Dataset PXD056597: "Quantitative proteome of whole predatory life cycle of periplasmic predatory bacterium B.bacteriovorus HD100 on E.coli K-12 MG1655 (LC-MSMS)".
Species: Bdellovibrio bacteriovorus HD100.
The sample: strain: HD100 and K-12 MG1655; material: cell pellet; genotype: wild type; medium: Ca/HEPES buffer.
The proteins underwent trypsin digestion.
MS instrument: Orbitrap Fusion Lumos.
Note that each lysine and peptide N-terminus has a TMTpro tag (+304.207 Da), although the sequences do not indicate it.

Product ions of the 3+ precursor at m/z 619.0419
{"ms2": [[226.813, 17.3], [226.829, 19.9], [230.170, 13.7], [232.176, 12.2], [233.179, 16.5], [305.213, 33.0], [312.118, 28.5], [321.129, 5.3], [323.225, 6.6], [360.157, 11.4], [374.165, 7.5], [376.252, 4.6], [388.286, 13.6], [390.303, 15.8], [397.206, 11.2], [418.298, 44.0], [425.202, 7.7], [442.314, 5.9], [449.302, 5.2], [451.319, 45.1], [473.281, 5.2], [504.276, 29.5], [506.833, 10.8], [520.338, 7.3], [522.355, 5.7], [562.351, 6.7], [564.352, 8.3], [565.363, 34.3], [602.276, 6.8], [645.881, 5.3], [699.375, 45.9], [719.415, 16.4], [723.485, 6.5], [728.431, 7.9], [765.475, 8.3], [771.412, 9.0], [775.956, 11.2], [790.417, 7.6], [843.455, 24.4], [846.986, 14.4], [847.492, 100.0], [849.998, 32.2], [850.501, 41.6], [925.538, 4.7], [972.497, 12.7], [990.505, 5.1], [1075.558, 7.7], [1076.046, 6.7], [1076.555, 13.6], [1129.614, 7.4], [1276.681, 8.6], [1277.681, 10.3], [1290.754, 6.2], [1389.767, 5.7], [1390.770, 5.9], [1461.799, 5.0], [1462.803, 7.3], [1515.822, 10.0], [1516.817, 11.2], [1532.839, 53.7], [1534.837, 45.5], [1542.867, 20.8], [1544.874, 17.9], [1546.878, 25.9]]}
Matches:
#1 LFYDEKK (0.99)
Modifications: only the fixed ones; Error: -1.8 ppm; Share of listed intensity explained: 25%; Bonds covered: 6 of 6; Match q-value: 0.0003; Taxon: Bdellovibrio bacteriovorus; Observed mass: 1854.104 Da
Assigned peaks: 305.213 intact tag, 390.303 a1, 418.298 b1, 442.314 y2²⁺, 451.319 y1, 506.833 y3²⁺, 564.352 y4²⁺, 565.363 b2, 645.881 y5²⁺, 719.415 y6²⁺, 728.431 b3, 843.455 b4, 972.497 b5, 1290.754 y5